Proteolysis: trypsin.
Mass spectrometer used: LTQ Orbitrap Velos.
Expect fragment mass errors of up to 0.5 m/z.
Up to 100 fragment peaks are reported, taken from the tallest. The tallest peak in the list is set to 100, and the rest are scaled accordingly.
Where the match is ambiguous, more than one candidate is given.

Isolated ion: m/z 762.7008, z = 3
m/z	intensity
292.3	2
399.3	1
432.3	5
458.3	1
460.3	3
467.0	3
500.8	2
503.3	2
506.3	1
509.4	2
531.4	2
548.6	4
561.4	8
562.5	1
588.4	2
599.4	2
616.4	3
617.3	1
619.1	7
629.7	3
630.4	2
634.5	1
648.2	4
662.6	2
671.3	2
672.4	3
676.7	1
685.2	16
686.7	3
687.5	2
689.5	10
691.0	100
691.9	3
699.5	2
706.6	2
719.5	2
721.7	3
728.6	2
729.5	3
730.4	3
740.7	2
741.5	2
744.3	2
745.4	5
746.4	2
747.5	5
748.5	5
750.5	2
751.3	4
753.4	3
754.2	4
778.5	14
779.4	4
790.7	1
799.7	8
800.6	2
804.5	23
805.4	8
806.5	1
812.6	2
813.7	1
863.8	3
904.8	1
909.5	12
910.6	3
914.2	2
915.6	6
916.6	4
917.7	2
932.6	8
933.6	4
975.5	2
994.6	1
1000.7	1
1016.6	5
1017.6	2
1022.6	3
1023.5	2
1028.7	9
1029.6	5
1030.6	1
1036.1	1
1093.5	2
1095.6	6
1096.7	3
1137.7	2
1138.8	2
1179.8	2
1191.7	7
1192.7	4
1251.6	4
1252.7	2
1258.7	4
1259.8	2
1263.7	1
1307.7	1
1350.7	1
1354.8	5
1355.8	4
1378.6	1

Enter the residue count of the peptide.
Residues: 18.

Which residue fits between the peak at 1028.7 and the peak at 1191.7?
A difference of 163.0 is observed; it matches tyrosine (Y), residue mass 163.1.

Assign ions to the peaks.
460.3 is y4 | 561.4 is y5 | 689.5 is y6 | 804.5 is y7 | 932.6 is y8 | 467.0 is y8^2+ | 1095.6 is y9 | 548.6 is y9^2+ | 1258.7 is y10 | 691.0 is y16^3+ | 729.5 is b6 | 1028.7 is b8 | 1191.7 is b9 | 1354.8 is b10 | 799.7 is b12^2+ | 863.8 is b13^2+ | 672.4 is y6-NH3 | 562.5 is y5 isotope | 805.4 is y7 isotope | 1029.6 is b8 isotope | 1096.7 is y9 isotope | 1192.7 is b9 isotope | 1259.8 is y10 isotope | 1355.8 is b10 isotope

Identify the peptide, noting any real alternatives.
TDERLNWIYYKDQTGNNR [99%]

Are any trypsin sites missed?
2 missed: after R4 and K11.

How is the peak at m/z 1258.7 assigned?
The peak at m/z 1258.7 is y10: the last 10 residues (YYKDQTGNNR), charge 1+.

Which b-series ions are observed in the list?
b6, b8, b9, b10, b12 and b13.

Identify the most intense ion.
m/z 691.0 is y16^3+: the last 16 residues (ERLNWIYYKDQTGNNR), charge 3+.